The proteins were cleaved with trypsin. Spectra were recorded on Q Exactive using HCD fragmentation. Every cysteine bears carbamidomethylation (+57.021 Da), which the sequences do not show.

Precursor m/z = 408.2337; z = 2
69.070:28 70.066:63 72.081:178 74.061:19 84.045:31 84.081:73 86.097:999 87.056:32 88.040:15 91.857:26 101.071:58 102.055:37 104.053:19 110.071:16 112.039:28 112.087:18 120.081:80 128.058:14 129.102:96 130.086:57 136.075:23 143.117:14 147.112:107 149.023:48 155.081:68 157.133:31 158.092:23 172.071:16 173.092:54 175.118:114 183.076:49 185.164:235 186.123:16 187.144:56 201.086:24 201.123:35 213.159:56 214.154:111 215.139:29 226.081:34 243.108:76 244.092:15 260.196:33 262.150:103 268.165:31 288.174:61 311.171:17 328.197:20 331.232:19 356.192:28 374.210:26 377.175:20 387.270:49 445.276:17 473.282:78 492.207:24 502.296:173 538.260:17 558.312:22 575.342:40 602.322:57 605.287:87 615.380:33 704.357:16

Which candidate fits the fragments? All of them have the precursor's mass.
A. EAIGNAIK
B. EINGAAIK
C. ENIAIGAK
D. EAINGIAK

It is A, EAIGNAIK. The number of matched b and y ions is 7 for A, 3 for B, 2 for C and 5 for D.

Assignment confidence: 99%
Annotated peaks:
- immonium E-H2O, 84.045
- immonium K-NH3, 84.081
- immonium L/I, 86.097
- immonium N, 87.056
- a1, 102.055
- y1-H2O, 129.102
- y1-NH3, 130.086
- y1, 147.112
- a2, 173.092
- b2-H2O, 183.076
- b2, 201.086
- internal-GNA, 243.108
- y2, 260.196
- y3, 331.232
- internal-AIGN, 356.192
- y4, 445.276
- y5, 502.296
- b6-H2O, 538.260
- y6, 615.380